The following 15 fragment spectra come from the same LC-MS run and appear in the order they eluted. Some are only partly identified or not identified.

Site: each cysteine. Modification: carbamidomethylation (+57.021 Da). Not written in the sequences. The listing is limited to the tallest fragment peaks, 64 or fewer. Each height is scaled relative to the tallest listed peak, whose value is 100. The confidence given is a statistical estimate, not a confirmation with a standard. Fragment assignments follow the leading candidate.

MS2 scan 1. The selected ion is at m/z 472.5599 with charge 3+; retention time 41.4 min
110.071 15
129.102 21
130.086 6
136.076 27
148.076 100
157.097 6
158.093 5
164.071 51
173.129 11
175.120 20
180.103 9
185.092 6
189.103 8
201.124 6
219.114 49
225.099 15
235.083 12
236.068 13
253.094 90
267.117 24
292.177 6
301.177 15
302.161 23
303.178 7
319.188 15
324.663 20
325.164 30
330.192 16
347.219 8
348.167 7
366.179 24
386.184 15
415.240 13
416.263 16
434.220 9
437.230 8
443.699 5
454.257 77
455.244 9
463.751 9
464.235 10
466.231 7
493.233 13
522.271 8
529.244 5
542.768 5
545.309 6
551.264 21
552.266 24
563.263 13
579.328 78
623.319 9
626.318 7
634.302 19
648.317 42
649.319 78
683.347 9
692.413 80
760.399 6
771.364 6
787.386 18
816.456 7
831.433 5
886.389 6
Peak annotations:
175.120 → y1
434.220 → y4
563.263 → y5
634.302 → y6
771.364 → y7
386.184 → y7^2+
886.389 → y8
443.699 → y8^2+
493.233 → y9^2+
542.768 → y10^2+
158.093 → y1-NH3
110.071 → imm. H
Peptide call: Q(deam)TTVVDHAEAGMR
Certainty: tentative
Also possible: QTTVVDHAEAGMR at M+1 [tentative]
From protein: Mycocerosic acid synthase-like polyketide synthase (pks5, O53901)

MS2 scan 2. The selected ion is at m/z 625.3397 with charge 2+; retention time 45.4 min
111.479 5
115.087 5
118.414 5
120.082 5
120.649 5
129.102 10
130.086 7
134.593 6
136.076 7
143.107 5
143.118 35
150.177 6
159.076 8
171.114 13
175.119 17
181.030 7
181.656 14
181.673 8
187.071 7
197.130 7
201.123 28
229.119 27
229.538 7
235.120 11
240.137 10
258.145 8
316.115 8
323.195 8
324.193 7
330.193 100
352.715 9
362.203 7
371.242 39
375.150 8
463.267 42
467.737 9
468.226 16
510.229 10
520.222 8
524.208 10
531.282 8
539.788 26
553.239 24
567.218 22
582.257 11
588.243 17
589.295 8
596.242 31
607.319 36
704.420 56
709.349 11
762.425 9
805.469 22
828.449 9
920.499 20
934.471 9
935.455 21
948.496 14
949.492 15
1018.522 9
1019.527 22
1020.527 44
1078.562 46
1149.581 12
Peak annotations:
175.119 → y1
371.242 → y3
704.420 → y6
352.715 → y6^2+
805.469 → y7
920.499 → y8
1078.562 → y10
539.788 → y10^2+
171.114 → b2
258.145 → b3
240.137 → b3-H2O
143.118 → a2
375.150 → SADT internal
Peptide call: AVSADTPHVPVR at M+1
Certainty: firm
Also possible: n/a
Chemical formula: C54H89N17O17 | Calculated monoisotopic mass: 1247.6622 Da | Matched intensity: 29% | From protein: Dihydropteroate synthase (folP1, P9WND1) | Residues whose order the peaks leave open: A1-V2, P7-V9, P10-V11

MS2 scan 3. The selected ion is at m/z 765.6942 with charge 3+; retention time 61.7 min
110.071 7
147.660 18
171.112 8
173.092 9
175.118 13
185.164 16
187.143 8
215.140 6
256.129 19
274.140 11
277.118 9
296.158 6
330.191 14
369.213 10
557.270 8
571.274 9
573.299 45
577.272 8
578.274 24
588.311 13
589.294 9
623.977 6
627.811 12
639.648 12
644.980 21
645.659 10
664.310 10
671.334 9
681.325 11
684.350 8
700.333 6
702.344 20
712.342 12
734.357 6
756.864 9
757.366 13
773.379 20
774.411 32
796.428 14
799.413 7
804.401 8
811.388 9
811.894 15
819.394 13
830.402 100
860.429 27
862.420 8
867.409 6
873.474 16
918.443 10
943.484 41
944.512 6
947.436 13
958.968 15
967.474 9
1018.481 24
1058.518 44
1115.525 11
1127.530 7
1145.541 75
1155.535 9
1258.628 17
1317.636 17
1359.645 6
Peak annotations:
175.118 → y1
804.401 → y7
918.443 → y8
712.342 → y13^2+
811.388 → y15^2+
958.968 → y18^2+
639.648 → y18^3+
110.071 → imm. H
811.894 → y15^2+ M+1
Peptide call: EM(ox)TPPTPTPEAAHNPTMNVSR at M+1
Certainty: fair
Also possible: n/a

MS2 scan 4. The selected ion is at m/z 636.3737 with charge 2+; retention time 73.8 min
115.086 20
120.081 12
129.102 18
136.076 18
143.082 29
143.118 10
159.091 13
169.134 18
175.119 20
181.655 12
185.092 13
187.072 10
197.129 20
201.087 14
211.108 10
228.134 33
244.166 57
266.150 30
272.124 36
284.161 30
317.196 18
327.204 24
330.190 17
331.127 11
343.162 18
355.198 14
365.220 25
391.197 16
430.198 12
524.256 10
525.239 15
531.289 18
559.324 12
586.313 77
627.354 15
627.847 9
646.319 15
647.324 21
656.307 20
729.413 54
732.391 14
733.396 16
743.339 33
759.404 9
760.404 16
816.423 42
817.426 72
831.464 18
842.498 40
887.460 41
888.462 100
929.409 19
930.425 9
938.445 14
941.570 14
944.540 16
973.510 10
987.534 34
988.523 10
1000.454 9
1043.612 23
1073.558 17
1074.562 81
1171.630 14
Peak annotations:
732.391 → y7
831.464 → y8
944.540 → y9
1043.612 → y10
228.134 → b2
327.204 → b3
129.102 → y1-H2O
211.108 → b2-NH3
627.354 → parent-NH3^2+
733.396 → y7 M+1
Peptide call: VQVLVSVGDQVK at M+1
Certainty: fair
Also possible: n/a

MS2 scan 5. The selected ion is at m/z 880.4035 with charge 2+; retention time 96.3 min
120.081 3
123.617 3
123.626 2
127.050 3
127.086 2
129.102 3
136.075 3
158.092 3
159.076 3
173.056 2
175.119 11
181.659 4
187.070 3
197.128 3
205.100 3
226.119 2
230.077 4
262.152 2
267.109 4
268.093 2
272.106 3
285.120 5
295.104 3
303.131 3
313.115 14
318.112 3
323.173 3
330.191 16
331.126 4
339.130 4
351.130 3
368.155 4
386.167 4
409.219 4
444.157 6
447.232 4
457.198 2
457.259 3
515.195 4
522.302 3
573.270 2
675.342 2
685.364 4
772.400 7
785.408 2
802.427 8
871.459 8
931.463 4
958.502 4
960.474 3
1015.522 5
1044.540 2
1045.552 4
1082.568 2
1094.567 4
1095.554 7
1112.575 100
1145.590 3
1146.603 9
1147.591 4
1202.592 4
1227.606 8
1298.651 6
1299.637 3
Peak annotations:
175.119 → y1
262.152 → y2
409.219 → y3
522.302 → y4
685.364 → y5
772.400 → y6
871.459 → y7
958.502 → y8
1015.522 → y9
1112.575 → y10
1227.606 → y11
1298.651 → y12
173.056 → b2
230.077 → b3
331.126 → b4
158.092 → y1-NH3
1094.567 → y10-H2O
1095.554 → y10-NH3
313.115 → b4-H2O
444.157 → b5-H2O
515.195 → b6-H2O
303.131 → a4
159.076 → GT internal
187.070 → AD internal
318.112 → MAD internal
120.081 → imm. F
136.075 → imm. Y
Peptide call: N(deam)GGTMADPGSVSYLFSR
Certainty: firm
Also possible: n/a
Chemical formula: C75H114N20O27S | Calculated monoisotopic mass: 1758.7883 Da | Error: +2.4 ppm | Matched intensity: 62% | From protein: Probable transcriptional regulatory protein Rv2603c (Rv2603c, P9WGA5) | Residues whose order the peaks leave open: N1-G2

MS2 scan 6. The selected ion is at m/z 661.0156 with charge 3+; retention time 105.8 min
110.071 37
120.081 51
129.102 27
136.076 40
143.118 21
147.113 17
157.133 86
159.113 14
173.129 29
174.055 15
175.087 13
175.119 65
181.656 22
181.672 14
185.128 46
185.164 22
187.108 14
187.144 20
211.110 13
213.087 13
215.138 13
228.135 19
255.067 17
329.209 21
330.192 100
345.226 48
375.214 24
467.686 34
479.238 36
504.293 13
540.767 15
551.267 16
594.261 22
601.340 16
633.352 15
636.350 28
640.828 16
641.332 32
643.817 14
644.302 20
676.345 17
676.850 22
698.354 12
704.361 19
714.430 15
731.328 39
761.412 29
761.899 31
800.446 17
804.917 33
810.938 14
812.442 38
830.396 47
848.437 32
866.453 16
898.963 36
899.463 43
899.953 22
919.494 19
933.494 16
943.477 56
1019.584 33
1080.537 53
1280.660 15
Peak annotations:
175.119 → y1
479.238 → y3
594.261 → y4
731.328 → y5
830.396 → y6
943.477 → y7
1080.537 → y8
540.767 → y8^2+
1280.660 → y10
640.828 → y10^2+
676.345 → y11^2+
761.412 → y13^2+
804.917 → y14^2+
848.437 → y15^2+
898.963 → y16^2+
185.128 → b2
157.133 → a2
110.071 → imm. H
676.850 → y11^2+ M+1
899.463 → y16^2+ M+1
Peptide call: ALTSSGLASLHLVHDW(kyn)NR
Certainty: good
Also possible: n/a
Chemical formula: C86H137N27O27 | Calculated monoisotopic mass: 1980.0177 Da | Error: +3.7 ppm | Matched intensity: 42% | From protein: Phospho-2-dehydro-3-deoxyheptonate aldolase AroG (aroG, O53512) | Residues whose order the peaks leave open: A1-L2, G6-L7, S9-L10, W16-N17

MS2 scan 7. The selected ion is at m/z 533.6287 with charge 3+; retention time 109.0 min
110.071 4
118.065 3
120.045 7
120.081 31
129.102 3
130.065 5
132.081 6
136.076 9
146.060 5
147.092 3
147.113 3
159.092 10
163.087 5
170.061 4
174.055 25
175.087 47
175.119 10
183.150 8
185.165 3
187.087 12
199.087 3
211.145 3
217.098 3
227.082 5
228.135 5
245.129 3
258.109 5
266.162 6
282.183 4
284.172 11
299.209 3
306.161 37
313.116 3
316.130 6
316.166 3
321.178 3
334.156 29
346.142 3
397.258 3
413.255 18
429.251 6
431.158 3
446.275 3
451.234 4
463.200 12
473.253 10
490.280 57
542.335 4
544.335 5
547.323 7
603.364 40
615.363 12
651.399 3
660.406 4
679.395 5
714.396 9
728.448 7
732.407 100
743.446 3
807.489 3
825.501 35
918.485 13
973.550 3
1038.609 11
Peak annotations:
147.113 → y1
284.172 → y2
397.258 → y3
615.363 → y5
728.448 → y6
825.501 → y7
413.255 → y7^2+
1038.609 → y10
129.102 → y1-H2O
266.162 → y2-H2O
603.364 → y12-NH3^2+
163.087 → a1
228.135 → LGG internal
258.109 → ADA internal
282.183 → PLA internal
429.251 → PLAF internal
542.335 → PLAFI internal
679.395 → PLAFIH internal
110.071 → imm. H
120.081 → imm. F
159.092 → imm. W
Peptide call: W(kyn)ADALGGVPLAFIHK
Certainty: fair
Also possible: n/a

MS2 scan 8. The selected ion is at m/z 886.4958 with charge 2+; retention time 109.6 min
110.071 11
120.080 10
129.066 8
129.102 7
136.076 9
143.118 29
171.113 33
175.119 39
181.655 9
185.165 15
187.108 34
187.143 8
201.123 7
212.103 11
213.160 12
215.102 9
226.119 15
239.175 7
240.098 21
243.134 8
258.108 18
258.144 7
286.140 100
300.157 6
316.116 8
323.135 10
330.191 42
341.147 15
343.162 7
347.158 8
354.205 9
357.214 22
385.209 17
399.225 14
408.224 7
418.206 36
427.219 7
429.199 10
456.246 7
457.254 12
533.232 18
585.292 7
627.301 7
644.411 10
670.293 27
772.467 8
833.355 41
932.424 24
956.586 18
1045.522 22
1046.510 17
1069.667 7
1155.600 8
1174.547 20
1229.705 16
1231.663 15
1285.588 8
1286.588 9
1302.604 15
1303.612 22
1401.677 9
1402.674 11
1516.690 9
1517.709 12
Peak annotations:
175.119 → y1
644.411 → y6
772.467 → y7
956.586 → y9
1069.667 → y10
1229.705 → y11
429.199 → b4
Peptide call: IAEDICLALQGSLLVR at M+1
Certainty: good
Also possible: n/a
Chemical formula: C77H135N21O24S | Calculated monoisotopic mass: 1769.9710 Da | Matched intensity: 10% | From protein: Probable acyl-CoA dehydrogenase FadE8 (fadE8, I6X9J0) | Residues whose order the peaks leave open: I1-D4, A8-L9, G11-V15

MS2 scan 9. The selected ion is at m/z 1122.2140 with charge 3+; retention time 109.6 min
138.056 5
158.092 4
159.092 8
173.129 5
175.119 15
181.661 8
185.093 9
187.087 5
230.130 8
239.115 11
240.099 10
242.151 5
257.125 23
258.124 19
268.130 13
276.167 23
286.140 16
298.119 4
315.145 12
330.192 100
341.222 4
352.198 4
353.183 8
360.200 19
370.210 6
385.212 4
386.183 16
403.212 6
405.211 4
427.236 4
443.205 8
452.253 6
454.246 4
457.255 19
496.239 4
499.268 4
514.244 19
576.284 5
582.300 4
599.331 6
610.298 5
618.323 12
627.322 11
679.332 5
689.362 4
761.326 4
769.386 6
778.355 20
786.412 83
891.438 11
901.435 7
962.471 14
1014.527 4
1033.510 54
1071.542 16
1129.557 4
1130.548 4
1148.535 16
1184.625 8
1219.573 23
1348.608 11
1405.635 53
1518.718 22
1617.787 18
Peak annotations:
175.119 → y1
360.200 → y3
576.284 → y5
689.362 → y6
786.412 → y7
901.435 → y8
1014.527 → y9
1071.542 → y10
1184.625 → y11
403.212 → b4
158.092 → y1-NH3
769.386 → y7-NH3
185.093 → b2-H2O
286.140 → b3-H2O
385.212 → b4-H2O
514.244 → b5-H2O
Peptide call: TTTVEMCEGFVRPDAGSIEVLGLDPITDNAR at M+1
Certainty: good
Also possible: n/a
Chemical formula: C142H231N39O51S2 | Calculated monoisotopic mass: 3362.6123 Da | Matched intensity: 26% | From protein: Probable unidentified antibiotic-transport ATP-binding protein ABC transporter (Rv1458c, O53149) | Residues whose order the peaks leave open: T1-V4, E5-V20, T27-D28, N29-A30

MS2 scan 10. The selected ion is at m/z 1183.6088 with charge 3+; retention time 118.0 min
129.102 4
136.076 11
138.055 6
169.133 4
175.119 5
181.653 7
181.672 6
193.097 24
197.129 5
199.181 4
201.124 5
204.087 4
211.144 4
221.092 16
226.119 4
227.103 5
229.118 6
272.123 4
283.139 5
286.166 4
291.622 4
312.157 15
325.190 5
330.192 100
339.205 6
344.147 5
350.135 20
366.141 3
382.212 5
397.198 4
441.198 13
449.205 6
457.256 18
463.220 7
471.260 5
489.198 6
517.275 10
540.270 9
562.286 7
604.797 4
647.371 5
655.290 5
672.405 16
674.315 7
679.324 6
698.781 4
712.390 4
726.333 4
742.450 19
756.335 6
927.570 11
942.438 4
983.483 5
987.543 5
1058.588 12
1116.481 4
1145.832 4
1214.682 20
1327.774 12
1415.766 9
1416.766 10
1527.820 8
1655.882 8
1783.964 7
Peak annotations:
742.450 → y7
927.570 → y9
1415.766 → y13
221.092 → b2
350.135 → b3
449.205 → b4
562.286 → b5
129.102 → y1-H2O
201.124 → y2-NH3
193.097 → a2
312.157 → DPV internal
339.205 → PLQ internal
344.147 → VDE internal
441.198 → PVDE internal
489.198 → PEFD internal
540.270 → PVDEV internal
674.315 → PEFDGK internal
136.076 → imm. Y
1416.766 → y13 M+1
Peptide call: GYEVLLLTDPVDEVWVGM(ox)VPEFDGKPLQSVAK at M+2
Certainty: tentative
Also possible: n/a

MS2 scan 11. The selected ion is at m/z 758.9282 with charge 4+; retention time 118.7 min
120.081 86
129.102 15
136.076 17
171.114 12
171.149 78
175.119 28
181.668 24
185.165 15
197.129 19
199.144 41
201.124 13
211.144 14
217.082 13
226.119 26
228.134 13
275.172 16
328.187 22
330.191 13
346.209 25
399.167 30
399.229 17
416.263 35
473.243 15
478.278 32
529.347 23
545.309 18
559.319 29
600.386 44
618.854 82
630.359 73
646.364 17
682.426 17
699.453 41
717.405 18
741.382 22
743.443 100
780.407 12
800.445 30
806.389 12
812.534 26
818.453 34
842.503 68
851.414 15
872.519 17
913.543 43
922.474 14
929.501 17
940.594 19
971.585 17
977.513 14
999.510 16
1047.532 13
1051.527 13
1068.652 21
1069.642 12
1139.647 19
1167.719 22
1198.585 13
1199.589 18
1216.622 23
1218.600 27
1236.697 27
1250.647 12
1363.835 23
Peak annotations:
175.119 → y1
416.263 → y4
529.347 → y5
600.386 → y6
699.453 → y7
812.534 → y8
940.594 → y9
1068.652 → y10
1167.719 → y11
1363.835 → y13
682.426 → y13^2+
171.114 → b2
478.278 → b5
646.364 → b7
717.405 → b8
818.453 → b9
1216.622 → b12
800.445 → b9-H2O
228.134 → IGG internal
399.167 → PWD internal
Peptide call: VAHGLPAATPWDIGGPQPVVQQLVALGAIR at M+1
Certainty: firm
Also possible: n/a
Chemical formula: C139H223N39O37 | Calculated monoisotopic mass: 3030.6767 Da | Matched intensity: 30% | From protein: Methyltransferase domain-containing protein (Rv2675c, I6Y1G8) | Residues whose order the peaks leave open: V1-A2, H3-L5, P6-A7, P10-D12, I13-Q17, P18-V19, G27-I29

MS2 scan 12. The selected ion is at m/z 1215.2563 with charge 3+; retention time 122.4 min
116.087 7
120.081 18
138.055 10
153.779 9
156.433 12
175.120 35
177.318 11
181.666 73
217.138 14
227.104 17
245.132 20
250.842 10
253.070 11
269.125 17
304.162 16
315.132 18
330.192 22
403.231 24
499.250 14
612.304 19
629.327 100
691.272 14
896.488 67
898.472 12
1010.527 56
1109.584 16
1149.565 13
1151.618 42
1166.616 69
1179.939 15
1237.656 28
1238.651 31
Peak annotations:
175.120 → y1
304.162 → y2
403.231 → y3
629.327 → y5
896.488 → y8
1010.527 → y9
1166.616 → y11
1237.656 → y12
245.132 → b2
612.304 → y5-NH3
217.138 → a2
227.104 → PE internal
269.125 → NGP internal
315.132 → AEN internal
120.081 → imm. F
1238.651 → y12 M+1
Peptide call: MLSDDELTGLDEFALLAENAEQAGVNGPLPEVER at M+1
Certainty: good
Also possible: n/a
Chemical formula: C156H248N40O58S | Calculated monoisotopic mass: 3641.7407 Da | Matched intensity: 65% | From protein: Esterase Rv0045c (Rv0045c, I6XU97) | Residues whose order the peaks leave open: M1-L2, S3-Q22, G24-V25, G27-L29, P30-E31

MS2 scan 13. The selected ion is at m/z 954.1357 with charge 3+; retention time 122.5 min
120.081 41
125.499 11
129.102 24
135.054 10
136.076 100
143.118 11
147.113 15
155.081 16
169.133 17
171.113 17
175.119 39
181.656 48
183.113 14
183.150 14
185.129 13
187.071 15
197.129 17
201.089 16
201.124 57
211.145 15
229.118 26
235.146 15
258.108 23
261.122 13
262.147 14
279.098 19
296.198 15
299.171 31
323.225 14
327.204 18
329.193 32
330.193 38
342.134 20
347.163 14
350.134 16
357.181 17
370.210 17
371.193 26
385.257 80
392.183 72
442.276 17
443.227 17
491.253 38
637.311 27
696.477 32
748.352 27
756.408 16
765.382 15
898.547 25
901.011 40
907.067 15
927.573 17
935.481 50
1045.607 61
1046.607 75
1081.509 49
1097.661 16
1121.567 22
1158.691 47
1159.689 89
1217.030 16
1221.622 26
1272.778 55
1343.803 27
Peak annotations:
147.113 → y1
637.311 → y5
765.382 → y6
935.481 → y8
1221.622 → y11
229.118 → b2
392.183 → b3
491.253 → b4
129.102 → y1-H2O
748.352 → y6-NH3
201.124 → a2
299.171 → LNA internal
370.210 → AGLQ internal
120.081 → imm. F
136.076 → imm. Y
Peptide call: DLYVIDCGLGSLNAFTNAGLQFDDLK at M+1
Certainty: good
Also possible: n/a
Chemical formula: C127H195N31O42S | Calculated monoisotopic mass: 2858.3797 Da | Matched intensity: 31% | From protein: Conserved protein (atsH, P72062) | Residues whose order the peaks leave open: D1-L2, I5-F15, T16-A18, G19-L20, F22-L25

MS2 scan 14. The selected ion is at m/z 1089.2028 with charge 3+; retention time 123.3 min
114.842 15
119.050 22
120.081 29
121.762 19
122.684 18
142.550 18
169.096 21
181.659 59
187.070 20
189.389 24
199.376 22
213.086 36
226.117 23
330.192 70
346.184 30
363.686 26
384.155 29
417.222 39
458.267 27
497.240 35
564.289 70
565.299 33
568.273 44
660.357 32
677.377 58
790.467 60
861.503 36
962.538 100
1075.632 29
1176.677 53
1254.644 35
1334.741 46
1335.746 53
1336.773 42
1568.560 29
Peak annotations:
346.184 → y3
417.222 → y4
564.289 → y5
677.377 → y6
790.467 → y7
861.503 → y8
962.538 → y9
1075.632 → y10
1176.677 → y11
1334.741 → y13
660.357 → y6-NH3
384.155 → b5-NH3
497.240 → b6-NH3
568.273 → b7-NH3
213.086 → PD internal
120.081 → imm. F
1335.746 → y13 M+1
Peptide call: AGNSAIAAQVEMEPDLEGM(ox)GTTLTAILFAGNR at M+1
Certainty: tentative
Also possible: AGNSAIAAQVEM(ox)EPDLEGMGTTLTAILFAGNR at M+1 [speculative]; AGN(deam)SAIAAQVEM(ox)EPDLEGMGTTLTAILFAGNR [speculative]
From protein: Serine/threonine protein phosphatase PstP (pstP, P9WHW5)

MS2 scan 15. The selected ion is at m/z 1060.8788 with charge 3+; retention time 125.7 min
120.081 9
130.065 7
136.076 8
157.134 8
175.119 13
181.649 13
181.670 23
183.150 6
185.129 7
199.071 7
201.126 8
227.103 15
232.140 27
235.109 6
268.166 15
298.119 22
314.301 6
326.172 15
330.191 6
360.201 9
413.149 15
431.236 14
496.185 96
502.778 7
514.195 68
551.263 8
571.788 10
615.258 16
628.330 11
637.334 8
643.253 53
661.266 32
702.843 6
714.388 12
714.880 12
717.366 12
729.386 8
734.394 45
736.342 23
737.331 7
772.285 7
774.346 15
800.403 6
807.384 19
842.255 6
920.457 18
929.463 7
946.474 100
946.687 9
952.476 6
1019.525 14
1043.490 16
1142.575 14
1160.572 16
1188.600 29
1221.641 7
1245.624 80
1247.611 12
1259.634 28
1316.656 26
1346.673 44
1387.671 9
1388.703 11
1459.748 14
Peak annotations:
175.119 → y1
232.140 → y2
551.263 → y5
736.342 → y7
807.384 → y8
920.457 → y9
1019.525 → y10
1245.624 → y12
1316.656 → y13
1387.671 → y14
185.129 → b2
628.330 → b7
729.386 → b8
1160.572 → b13
1043.490 → b12-H2O
1142.575 → b13-H2O
157.134 → a2
326.172 → PEV internal
120.081 → imm. F
136.076 → imm. Y
Peptide call: ALGDTGLTSTGSVLATLAYAAPEVLAGQGFDGR at M+1
Certainty: good
Also possible: n/a
Chemical formula: C139H223N37O48 | Calculated monoisotopic mass: 3178.6146 Da | Matched intensity: 29% | From protein: Serine/threonine-protein kinase PknJ (pknJ, P9WI67) | Residues whose order the peaks leave open: A1-L2, G3-L7, S9-V13, L14-Y19, P22-E23, G27-Q28, G29-D31

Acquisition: Sample organism: Mycobacterium tuberculosis H37Rv. Protein cleavage by trypsin. Measurements were performed with Orbitrap Eclipse as the instrument.